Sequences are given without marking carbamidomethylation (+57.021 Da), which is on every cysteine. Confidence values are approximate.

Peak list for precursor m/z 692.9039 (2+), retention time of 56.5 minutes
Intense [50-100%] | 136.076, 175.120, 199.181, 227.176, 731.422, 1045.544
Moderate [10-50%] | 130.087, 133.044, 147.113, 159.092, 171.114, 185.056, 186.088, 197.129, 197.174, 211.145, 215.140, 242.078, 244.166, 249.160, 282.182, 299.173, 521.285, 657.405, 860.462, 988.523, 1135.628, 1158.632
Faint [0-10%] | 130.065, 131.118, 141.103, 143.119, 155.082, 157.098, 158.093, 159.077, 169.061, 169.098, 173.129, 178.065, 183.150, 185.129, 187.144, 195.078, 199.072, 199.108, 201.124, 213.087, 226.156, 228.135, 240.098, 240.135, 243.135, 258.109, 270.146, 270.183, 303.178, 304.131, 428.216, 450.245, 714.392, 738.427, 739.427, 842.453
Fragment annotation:
- y1 +R, 175.120
- y2 +Q, 303.178
- y3 +F, 450.245
- y4 +A, 521.285
- y6 +PL, 731.422
- y7 +E, 860.462
- y8 +Q, 988.523
- y9 +G, 1045.544
- y10 +I, 1158.632
- b2 +LL, 227.176
- y1-NH3, 158.093
- y6-NH3, 714.392
- y7-H2O, 842.453
- a2, 199.181
- internal IG-CO, 143.119
- internal IG, 171.114
- internal PL-CO, 183.150
- internal LA, 185.129
- internal GQ, 186.088
- internal PL, 211.145
- internal QE-H2O, 240.098
- internal QE, 258.109
- internal PLA, 282.182
- internal IGQ, 299.173
- internal IGQE, 428.216
Potential peptides:
1. LLIGQEPLAFQR, secure
Modified residues: none | Elemental formula: C64H105N17O17 | Mass error: +4.2 ppm | Matched intensity: 59% | Bonds covered: 9 of 11 | Organism: Equus caballus | Measured neutral mass: 1383.793 Da

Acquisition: The sample analysed here came from Equus caballus. Conditions of this sample: material: dental pulp of cheek tooth; extract: guanidine hydrochloride extract. Enzyme used for proteolysis: trypsin. Instrument = Q Exactive HF.